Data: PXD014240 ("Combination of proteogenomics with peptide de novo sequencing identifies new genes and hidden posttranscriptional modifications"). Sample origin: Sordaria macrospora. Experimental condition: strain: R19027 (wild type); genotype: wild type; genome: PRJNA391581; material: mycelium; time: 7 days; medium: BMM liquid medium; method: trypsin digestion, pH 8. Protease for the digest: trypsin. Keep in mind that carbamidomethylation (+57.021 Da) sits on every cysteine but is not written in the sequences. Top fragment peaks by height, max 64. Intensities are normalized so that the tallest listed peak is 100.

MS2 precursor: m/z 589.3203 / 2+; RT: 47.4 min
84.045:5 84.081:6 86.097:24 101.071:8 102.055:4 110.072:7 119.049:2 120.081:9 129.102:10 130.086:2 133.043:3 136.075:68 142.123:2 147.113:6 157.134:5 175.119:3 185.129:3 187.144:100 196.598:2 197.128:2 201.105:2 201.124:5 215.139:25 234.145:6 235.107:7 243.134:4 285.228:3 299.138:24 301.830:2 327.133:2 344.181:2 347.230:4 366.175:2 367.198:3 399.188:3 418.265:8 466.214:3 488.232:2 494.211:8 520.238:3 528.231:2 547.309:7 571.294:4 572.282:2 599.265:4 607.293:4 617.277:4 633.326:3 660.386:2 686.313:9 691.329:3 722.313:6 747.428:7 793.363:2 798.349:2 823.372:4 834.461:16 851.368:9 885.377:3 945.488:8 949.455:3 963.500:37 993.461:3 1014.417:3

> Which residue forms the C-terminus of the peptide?
K, that is, lysine.

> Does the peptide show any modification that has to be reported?
Nope.

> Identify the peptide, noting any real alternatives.
  TIESSLEALSK (99%)

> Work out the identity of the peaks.
- immonium E-H2O, 84.045
- immonium K-NH3, 84.081
- immonium L/I, 86.097
- immonium E, 102.055
- y(1)-H2O, 129.102
- y(1)-NH3, 130.086
- y(1), 147.113
- int AL-CO, 157.134
- int AL, 185.129
- a(2), 187.144
- b(2)-H2O, 197.128
- int SL, 201.124
- b(2), 215.139
- y(2), 234.145
- int IE, 243.134
- b(3), 344.181
- y(3), 347.230
- y(4), 418.265
- y(5), 547.309
- y(7), 747.428
- y(8), 834.461
- y(9)-H2O, 945.488
- y(9), 963.500